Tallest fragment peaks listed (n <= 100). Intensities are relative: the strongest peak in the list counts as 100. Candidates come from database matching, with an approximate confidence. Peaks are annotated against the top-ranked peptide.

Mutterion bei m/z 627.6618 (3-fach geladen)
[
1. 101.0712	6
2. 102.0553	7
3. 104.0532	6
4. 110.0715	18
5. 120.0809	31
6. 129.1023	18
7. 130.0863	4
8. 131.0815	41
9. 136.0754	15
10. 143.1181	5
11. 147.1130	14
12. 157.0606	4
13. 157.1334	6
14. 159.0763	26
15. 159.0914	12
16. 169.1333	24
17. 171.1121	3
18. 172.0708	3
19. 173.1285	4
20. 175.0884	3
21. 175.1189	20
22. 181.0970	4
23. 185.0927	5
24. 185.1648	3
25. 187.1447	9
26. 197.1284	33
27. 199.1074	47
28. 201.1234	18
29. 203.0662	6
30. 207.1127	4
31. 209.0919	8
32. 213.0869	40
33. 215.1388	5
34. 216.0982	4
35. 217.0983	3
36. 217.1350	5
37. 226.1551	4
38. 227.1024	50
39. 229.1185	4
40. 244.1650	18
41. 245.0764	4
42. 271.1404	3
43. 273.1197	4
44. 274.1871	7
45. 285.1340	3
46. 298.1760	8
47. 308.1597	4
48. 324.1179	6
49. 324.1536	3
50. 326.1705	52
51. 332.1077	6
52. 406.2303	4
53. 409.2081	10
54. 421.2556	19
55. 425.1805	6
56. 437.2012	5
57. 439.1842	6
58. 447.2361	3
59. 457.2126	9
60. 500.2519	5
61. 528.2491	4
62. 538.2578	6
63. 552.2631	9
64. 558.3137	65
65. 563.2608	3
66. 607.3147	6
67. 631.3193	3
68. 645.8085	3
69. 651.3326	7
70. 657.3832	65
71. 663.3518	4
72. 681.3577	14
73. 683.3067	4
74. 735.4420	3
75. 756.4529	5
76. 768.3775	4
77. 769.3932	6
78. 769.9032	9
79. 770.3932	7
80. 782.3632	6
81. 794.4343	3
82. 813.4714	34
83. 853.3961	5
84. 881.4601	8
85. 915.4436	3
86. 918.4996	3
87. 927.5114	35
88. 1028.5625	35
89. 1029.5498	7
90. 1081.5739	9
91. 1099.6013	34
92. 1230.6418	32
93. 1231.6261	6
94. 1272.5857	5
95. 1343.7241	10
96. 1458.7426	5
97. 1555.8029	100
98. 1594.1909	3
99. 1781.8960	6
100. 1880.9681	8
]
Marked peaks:
1555.80 → y14
558.31 → y4
657.38 → y5
326.17 → b3
227.10 → int. PE
199.11 → int. PE-CO
213.09 → int. PD
927.51 → y8
1028.56 → y9
1099.60 → y10
813.47 → y7
197.13 → b2
1230.64 → y11
120.08 → imm. F
169.13 → a2
175.12 → y1
421.26 → y3
201.12 → int. DI-CO
110.07 → imm. H
1343.72 → y12
457.21 → int. PDIM
552.26 → int. PEPDI
1880.97 → precursor
209.09 → int. PE-H2O
298.18 → a3
274.19 → y2
651.33 → b6
102.06 → imm. E
1781.90 → y16
769.39 → y14-H2O^2+
104.05 → imm. M
607.31 → y11-NH3^2+
439.18 → int. PEPD
1458.74 → y13
185.09 → int. PD-CO
756.45 → y6
273.12 → int. TNG
229.12 → int. DI
216.10 → int. TN
528.25 → int. PDIMA
683.31 → int. PEPDIM
308.16 → b3-H2O
285.13 → int. HF
172.07 → int. NG
271.14 → int. NGV
324.15 → int. PEP
Possible identities: {"VPEPDIMATNGVVHFVR": "99%"}
Modifications: none | Chemical formula: C84H133N23O24S | Monoisotopic mass: 1879.9615 Da | Precursor mass error: +1.1 ppm | Intensity explained: 70% | Protein match: Periostin (postnb, A0A0R4IS83) | Location: 609-625 | Measured neutral mass: 1879.964 Da | Residues the ladder does not order: none

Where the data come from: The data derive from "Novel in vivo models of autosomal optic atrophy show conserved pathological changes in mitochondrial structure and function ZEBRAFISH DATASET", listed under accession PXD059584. Sampled organism(s): Danio rerio. Peptides were produced with trypsin as the protease. MS used: Q Exactive. Where isotope peaks gave a fragment's charge, it was converted to its singly charged m/z.